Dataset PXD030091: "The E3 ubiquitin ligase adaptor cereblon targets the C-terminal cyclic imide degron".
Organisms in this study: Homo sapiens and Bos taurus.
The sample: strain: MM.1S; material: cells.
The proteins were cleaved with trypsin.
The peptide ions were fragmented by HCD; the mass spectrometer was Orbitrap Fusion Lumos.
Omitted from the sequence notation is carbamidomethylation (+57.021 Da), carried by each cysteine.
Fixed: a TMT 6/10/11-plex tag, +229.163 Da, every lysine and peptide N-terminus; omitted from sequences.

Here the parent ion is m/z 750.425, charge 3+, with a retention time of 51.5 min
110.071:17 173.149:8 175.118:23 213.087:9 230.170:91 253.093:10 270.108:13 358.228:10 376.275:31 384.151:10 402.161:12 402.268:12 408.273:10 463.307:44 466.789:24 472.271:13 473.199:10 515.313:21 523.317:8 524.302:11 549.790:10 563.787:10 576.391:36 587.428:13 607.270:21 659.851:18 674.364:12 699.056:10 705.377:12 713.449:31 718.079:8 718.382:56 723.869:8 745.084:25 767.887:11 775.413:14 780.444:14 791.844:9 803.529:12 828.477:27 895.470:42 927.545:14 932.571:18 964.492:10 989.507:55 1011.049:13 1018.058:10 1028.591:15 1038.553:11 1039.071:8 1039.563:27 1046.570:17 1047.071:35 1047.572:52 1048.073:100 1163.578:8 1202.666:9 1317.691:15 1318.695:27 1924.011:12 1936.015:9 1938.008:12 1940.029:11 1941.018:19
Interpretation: KVEEEEDESALKR - 99%
Cleavages seen: 6 of 12 | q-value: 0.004 | Protein match: DNA replication licensing factor MCM6 (MCM6, Q14566) | Position in protein: 733-745 | Organism: Homo sapiens | Residues the ladder does not order: V2-E3, S9-K12
What each peak is:
110.071 17 unassigned
173.149 8 unassigned
175.118 23 y1
213.087 9 unassigned
230.170 91 tag ion
253.093 10 unassigned
270.108 13 unassigned
358.228 10 unassigned
376.275 31 unassigned
384.151 10 unassigned
402.161 12 unassigned
402.268 12 y5++
408.273 10 b3++
463.307 44 unassigned
466.789 24 y6++
472.271 13 unassigned
473.199 10 unassigned
515.313 21 unassigned
523.317 8 unassigned
524.302 11 y7++
549.790 10 unassigned
563.787 10 unassigned
576.391 36 unassigned
587.428 13 b1
607.270 21 unassigned
659.851 18 unassigned
674.364 12 unassigned
699.056 10 unassigned
705.377 12 unassigned
713.449 31 unassigned
718.079 8 unassigned
718.382 56 unassigned
723.869 8 b8++
745.084 25 unassigned
767.887 11 unassigned
775.413 14 unassigned
780.444 14 unassigned
791.844 9 unassigned
803.529 12 y5
828.477 27 unassigned
895.470 42 unassigned
927.545 14 b4-NH3
932.571 18 y6
964.492 10 unassigned
989.507 55 unassigned
1011.049 13 unassigned
1018.058 10 unassigned
1028.591 15 unassigned
1038.553 11 unassigned
1039.071 8 unassigned
1039.563 27 unassigned
1046.570 17 unassigned
1047.071 35 unassigned
1047.572 52 unassigned
1048.073 100 unassigned
1163.578 8 unassigned
1202.666 9 b6
1317.691 15 b7
1318.695 27 unassigned
1924.011 12 unassigned
1936.015 9 unassigned
1938.008 12 unassigned
1940.029 11 unassigned
1941.018 19 unassigned